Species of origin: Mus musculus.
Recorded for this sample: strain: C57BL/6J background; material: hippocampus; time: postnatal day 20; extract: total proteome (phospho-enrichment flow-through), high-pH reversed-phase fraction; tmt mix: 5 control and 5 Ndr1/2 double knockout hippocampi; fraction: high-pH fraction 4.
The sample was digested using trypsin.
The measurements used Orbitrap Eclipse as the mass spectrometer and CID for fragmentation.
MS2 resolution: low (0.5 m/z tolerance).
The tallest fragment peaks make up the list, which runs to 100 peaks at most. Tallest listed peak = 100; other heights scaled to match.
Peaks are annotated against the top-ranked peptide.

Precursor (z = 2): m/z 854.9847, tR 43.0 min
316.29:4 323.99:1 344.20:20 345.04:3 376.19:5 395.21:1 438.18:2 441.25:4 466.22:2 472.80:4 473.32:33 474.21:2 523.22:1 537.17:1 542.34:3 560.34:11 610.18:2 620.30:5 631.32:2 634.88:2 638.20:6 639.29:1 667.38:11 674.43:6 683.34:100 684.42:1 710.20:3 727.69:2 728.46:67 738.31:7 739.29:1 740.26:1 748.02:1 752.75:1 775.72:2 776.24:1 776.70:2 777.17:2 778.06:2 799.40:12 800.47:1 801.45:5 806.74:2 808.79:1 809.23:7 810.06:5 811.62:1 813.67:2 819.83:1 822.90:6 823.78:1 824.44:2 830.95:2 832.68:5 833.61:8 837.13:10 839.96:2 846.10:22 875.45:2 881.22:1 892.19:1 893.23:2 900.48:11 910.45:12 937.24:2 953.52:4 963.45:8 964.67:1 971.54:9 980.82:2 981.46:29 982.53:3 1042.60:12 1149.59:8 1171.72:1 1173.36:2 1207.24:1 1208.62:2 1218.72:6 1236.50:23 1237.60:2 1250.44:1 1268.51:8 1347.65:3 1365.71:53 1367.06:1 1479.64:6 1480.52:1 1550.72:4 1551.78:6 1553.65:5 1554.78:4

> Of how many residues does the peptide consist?
It contains 13 residues.

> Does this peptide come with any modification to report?
Yes (a TMT 6/10/11-plex tag on the N-terminus and a TMT 6/10/11-plex tag on K13).

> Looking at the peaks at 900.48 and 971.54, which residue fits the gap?
They sit 71.06 apart, and that matches alanine (A) (residue mass 71.04).

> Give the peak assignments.
ion	m/z
y1	376.19
y2	473.32
y3	560.34
y4	631.32
y5	728.46
y6	799.40
y7	900.48
y8	971.54
y9	1042.60
y12	1365.71
y12++	683.34
b1	344.20
b2	441.25
b4	667.38
b5	738.31
b7	910.45
b8	981.46
b10	1149.59
b11	1236.50
y3-H2O	542.34
y12-H2O	1347.65
y12-H2O++	674.43
b8-H2O	963.45
b11-H2O	1218.72
a1	316.29
precursor-H2O++	846.10
y2 M+1	474.21
b5 M+1	739.29
y6 M+1	800.47
b8 M+1	982.53
b11 M+1	1237.60

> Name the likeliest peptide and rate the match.
  [TMT6plex]-NPPEAATAPASPK[TMT6plex], very high

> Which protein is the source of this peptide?
Neural cell adhesion molecule 1 (Ncam1, P13595), residues 995 to 1007.

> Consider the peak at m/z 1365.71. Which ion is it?
m/z 1365.71 is due to y12, that is, the last 12 residues (PPEAATAPASPK), charge 1+.

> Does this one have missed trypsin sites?
None present.

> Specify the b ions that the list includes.
b1, b2, b4, b5, b7, b8, b10 and b11.